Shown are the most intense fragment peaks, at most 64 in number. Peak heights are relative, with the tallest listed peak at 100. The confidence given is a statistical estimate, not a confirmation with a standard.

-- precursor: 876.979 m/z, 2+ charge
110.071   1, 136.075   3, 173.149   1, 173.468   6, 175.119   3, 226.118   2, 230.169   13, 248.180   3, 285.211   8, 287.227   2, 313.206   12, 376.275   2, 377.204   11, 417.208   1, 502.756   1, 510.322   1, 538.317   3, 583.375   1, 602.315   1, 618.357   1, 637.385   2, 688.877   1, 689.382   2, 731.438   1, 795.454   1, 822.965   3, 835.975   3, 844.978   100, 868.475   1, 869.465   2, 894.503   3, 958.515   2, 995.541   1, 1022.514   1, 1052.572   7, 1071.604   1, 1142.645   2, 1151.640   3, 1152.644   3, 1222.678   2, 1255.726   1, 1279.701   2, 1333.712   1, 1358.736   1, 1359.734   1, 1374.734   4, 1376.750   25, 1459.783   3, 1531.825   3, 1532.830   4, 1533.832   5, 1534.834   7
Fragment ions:
y(1) 175.12
y(6) 618.36
y(7) 731.44
y(8) 894.50
y(9) 995.54
y(10) 1052.57
y(11) 1151.64
y(12) 1222.68
y(13) 1279.70
y(14) 1376.75
y(14)(2+) 688.88
b(1) 377.20
b(4) 602.32
b(8) 1022.51
y(4)-17 417.21
y(14)-18 1358.74
y(14)-17 1359.73
b(4)-64 538.32
b(5)-64 637.39
b(7)-64 795.45
b(8)-64 958.52
b(9)-64 1071.60
b(10)-64 1142.65
b(11)-64 1255.73
prec-64(2+) 844.98
int. PGA 226.12
imm Y 136.08
cleaved tag 230.17
y(14)(2+)+i 689.38
y(11)+i 1152.64
Ranking:
1) (+229.16)-M(+15.99)PGAVGTYLALTSAR (prob. 99%)
PTMs: a TMT 6/10/11-plex tag on the N-terminus and oxidation on M1
Elemental formula: C74[13C]4H130N19[15N]O23S
Monoisotopic mass: 1751.9443 Da
Matched intensity: 73%
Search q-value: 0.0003
From protein: 3-hydroxyisobutyryl-CoA hydrolase (CTHT_0061360, G0SFA5)
Protein positions: 229-243
Organism: Chaetomium thermophilum
Measured neutral mass: 1751.943 Da

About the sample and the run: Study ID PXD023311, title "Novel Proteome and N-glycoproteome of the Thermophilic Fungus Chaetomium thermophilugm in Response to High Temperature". The sample analysed here came from Thermochaetoides thermophila. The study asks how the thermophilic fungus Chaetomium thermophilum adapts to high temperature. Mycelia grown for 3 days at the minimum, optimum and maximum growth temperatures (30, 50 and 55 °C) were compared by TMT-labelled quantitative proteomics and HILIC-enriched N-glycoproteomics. Sample details: strain: CGMCC 3.17990; material: mycelium; medium: CCM medium; time: 3 days growth; temperature: 30, 50 and 55 °C mixed in one TMT set; fraction: 12. Digested with trypsin. The fragmentation method was HCD, and the measurements were made on Q Exactive Plus.